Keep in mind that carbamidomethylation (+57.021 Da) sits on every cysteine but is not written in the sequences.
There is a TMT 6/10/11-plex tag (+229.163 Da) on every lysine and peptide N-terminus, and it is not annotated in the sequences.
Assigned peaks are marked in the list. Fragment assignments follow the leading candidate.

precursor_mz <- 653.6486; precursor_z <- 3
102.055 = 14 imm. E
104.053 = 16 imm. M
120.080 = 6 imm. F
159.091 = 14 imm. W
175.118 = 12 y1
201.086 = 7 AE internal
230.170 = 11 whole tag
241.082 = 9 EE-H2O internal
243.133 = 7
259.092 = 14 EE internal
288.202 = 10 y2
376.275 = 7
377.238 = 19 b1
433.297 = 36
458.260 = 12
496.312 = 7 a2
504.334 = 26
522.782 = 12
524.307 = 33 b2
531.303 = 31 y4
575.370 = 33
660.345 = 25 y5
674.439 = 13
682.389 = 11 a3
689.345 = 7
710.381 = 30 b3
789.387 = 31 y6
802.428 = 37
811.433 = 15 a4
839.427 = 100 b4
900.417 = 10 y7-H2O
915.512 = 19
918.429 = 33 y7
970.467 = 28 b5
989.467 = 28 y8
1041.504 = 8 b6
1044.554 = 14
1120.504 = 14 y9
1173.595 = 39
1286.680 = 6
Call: FFWEMAEEEGWIR
Assignment confidence: firm
Chemical formula: C90[13C]4H128N19[15N]O24S | Intensity explained: 67% | Cleavages seen: 11 of 12 | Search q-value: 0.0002 | Measured neutral mass: 1957.924 Da | Residues whose order the peaks leave open: G10-W11
Likely also present: EWGSLLEELVAAGK, 3+, precursor 654.04. Ions: 376.275 (y1), 433.297 (y2), 504.334 (y3), 575.370 (y4), 674.439 (y5), 689.345 (b4), 802.428 (b5), 915.512 (b6), 1044.554 (b7), 1173.595 (b8), 1286.680 (b9)

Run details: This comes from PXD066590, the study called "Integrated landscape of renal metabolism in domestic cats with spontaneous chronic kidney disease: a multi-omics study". The sample is from Felis catus. Recorded for this sample: material: kidney medulla. The proteins underwent trypsin digestion. The instrument in this experiment was Orbitrap Fusion Lumos.